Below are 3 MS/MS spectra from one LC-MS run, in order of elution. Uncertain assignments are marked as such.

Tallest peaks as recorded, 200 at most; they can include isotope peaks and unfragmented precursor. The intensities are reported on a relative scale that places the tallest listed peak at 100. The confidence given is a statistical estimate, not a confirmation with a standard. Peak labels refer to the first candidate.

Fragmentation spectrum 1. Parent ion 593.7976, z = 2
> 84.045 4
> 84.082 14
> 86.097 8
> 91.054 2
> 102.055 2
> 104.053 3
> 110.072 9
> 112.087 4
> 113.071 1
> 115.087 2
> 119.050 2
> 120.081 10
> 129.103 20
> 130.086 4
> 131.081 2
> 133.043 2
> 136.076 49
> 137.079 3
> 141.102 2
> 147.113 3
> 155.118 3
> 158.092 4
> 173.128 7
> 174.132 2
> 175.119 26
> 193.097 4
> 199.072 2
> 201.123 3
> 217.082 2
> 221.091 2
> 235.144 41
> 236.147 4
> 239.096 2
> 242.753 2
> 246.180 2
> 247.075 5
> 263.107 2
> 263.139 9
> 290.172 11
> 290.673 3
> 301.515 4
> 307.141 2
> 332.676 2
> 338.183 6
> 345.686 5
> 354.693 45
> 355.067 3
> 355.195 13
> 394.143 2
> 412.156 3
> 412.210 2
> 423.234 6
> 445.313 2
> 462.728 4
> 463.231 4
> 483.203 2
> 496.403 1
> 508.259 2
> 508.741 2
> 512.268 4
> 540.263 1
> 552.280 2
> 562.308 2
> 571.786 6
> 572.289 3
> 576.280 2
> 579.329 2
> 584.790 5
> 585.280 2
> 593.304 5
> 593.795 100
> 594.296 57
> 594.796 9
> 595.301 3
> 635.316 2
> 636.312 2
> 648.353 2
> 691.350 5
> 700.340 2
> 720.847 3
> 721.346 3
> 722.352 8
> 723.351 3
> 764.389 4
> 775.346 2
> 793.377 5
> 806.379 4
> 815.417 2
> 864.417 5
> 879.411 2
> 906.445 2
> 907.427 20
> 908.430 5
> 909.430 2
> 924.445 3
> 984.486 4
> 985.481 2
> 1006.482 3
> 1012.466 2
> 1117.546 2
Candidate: no confident match

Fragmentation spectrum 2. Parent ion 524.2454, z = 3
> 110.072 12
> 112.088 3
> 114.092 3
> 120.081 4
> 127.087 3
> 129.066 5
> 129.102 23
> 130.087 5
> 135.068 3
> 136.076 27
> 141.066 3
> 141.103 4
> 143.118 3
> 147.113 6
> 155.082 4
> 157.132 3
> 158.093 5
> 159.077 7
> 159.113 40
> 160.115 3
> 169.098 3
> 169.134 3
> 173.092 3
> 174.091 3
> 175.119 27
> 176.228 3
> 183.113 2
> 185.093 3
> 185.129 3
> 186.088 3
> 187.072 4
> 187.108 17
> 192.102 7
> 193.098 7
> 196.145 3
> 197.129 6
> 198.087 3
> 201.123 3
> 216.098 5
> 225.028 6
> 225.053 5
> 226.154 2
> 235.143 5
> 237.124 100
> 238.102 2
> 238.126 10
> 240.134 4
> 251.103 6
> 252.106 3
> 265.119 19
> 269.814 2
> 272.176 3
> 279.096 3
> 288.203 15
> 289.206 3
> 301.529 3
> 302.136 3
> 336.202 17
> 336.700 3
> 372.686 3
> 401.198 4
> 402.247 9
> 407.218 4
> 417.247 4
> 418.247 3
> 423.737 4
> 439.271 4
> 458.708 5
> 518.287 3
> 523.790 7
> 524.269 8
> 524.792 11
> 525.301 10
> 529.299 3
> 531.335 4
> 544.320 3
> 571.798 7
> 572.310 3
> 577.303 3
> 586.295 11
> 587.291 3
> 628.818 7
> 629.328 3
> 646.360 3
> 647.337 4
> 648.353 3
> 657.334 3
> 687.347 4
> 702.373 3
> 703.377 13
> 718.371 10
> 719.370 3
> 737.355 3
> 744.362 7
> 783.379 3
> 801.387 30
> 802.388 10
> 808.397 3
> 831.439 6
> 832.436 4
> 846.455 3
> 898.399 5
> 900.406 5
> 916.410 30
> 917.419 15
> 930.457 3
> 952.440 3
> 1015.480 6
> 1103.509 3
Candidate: no confident match

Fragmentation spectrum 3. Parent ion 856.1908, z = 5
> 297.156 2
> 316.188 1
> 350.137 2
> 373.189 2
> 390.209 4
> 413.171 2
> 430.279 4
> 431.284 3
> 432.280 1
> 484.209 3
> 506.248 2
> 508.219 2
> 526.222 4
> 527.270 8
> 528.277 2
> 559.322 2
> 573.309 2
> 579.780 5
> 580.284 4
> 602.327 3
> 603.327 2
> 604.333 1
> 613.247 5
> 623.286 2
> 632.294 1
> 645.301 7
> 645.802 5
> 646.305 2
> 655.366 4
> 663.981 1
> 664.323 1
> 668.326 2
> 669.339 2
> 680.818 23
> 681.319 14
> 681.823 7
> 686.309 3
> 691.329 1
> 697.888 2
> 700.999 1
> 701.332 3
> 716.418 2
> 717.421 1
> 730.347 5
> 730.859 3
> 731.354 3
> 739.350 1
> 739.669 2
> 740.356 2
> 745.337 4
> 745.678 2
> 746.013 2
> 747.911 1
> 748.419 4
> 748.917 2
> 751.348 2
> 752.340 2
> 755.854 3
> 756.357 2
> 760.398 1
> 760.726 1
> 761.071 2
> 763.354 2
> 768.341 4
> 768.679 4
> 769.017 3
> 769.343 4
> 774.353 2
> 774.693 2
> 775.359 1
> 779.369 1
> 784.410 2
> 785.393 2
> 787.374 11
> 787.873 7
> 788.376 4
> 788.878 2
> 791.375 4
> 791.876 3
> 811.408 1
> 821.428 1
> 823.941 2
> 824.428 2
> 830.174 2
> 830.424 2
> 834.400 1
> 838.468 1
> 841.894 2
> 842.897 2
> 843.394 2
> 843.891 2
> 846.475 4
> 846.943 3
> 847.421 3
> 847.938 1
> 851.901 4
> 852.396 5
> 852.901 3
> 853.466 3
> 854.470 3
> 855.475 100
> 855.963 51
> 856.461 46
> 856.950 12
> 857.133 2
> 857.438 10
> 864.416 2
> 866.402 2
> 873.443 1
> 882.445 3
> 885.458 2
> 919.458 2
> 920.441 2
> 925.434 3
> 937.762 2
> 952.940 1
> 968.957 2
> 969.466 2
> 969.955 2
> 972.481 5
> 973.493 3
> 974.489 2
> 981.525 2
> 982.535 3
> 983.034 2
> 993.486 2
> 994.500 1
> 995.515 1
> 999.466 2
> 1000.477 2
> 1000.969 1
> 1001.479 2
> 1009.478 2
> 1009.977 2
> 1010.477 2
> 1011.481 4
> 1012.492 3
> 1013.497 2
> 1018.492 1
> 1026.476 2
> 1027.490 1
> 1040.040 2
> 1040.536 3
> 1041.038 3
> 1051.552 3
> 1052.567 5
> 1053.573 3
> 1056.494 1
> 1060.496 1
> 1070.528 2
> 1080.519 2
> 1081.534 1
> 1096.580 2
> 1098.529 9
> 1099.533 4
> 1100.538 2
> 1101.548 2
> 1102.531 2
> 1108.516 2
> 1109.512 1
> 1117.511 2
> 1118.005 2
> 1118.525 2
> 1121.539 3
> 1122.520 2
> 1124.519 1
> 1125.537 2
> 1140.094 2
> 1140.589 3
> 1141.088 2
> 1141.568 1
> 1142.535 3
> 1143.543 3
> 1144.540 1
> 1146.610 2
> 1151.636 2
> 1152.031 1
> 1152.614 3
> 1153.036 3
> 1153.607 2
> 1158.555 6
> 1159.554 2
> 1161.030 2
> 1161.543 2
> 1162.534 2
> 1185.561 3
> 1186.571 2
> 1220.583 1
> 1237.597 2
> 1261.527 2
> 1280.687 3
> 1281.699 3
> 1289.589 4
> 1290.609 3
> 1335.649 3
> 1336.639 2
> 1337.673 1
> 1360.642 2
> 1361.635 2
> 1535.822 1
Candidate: none found

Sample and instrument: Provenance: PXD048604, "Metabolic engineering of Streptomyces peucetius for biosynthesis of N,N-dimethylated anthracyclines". Material from Streptomyces peucetius subsp. caesius was analysed. The industrial Streptomyces peucetius strain G001 was engineered with aclarubicin and rhodomycin pathway genes and a dnrS deletion to produce N,N-dimethylated anthracyclines. Label-free quantitative proteomics of the engineered strain MAG304, grown in E1 medium and harvested after 2, 3 or 4 days, was used to check whether the P450 DoxA is abundant enough. Enzymatic digestion was performed using trypsin. Recorded with HCD fragmentation (instrument: Q Exactive HF).